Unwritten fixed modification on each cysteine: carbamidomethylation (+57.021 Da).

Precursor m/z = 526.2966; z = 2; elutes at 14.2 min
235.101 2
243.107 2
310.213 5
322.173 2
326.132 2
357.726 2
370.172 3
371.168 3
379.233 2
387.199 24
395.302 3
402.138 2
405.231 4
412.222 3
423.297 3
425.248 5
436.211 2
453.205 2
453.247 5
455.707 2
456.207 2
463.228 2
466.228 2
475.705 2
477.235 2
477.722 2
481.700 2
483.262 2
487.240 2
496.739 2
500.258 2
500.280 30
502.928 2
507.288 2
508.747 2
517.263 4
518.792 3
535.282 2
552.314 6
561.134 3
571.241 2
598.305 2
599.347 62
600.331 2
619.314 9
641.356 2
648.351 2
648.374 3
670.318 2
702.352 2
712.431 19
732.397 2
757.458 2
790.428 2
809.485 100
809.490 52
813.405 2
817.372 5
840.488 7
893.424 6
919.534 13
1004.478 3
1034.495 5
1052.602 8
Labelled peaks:
243.107: b3
310.213: internal PIV
370.172: y3-NH3
387.199: y3
423.297: internal PIVL
425.248: a5
436.211: b5-NH3
453.247: b5
483.262: y4-NH3
500.280: y4
535.282: b6-NH3
552.314: b6
599.347: y5
648.374: b7-NH3
712.431: y6
809.490: y7
919.534: y8-H2O
Top candidate: GGQPIVLPDR
Match probability: 99%
PTMs: none; Molecular formula: C46H78N14O14; Precursor error: -3.4 ppm; Bonds covered: 5 of 9; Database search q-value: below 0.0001; Protein's organism: Akkermansia muciniphila; Precursor neutral mass: 1050.579 Da; Stretches of unproven order: G1-Q3, P8-R10

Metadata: Sample species: Akkermansia muciniphila ATCC BAA-835. The sample: strain: ATCC BAA-835; treatment: monoculture; medium: BHI base medium; material: cell pellet; time: 24 h. Protease: trypsin. The mass spectrometer used for acquisition was timsTOF Pro.